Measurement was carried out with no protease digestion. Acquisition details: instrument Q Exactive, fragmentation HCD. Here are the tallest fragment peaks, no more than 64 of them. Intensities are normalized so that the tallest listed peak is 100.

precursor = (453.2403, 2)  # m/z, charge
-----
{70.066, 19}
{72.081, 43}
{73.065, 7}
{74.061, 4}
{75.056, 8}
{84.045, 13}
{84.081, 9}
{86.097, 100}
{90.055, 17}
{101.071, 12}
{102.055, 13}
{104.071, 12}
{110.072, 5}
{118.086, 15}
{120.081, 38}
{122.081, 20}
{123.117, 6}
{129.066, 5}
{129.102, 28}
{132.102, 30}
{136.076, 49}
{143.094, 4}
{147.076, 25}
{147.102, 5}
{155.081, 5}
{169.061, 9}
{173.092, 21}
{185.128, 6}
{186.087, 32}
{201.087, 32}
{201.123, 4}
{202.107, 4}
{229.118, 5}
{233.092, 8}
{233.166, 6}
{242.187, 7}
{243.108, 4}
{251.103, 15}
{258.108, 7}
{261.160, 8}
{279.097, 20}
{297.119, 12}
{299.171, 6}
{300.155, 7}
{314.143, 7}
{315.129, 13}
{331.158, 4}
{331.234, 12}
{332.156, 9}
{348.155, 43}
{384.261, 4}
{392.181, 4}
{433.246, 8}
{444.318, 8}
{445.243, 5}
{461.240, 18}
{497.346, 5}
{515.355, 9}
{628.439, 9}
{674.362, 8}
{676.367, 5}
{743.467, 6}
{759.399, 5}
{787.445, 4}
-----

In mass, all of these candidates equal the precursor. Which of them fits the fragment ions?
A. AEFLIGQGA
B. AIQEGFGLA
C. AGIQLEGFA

(A)
How many b and y ions does each candidate match? 8 for A, 2 for B and 2 for C.

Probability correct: 99%
What each peak is:
84.045: Imm-E-H2O
86.097: Imm-L/I
90.055: y1+
101.071: Imm-Q
102.055: Imm-E
120.081: Imm-F
129.066: y2-H2O+
147.076: y2+
173.092: a2+
201.087: b2+
243.108: internal GQG
258.108: y3-NH3+
299.171: internal IGQ
315.129: y4-NH3+
332.156: y4+
348.155: b3+
433.246: a4+
445.243: y5+
461.240: b4+
759.399: b7+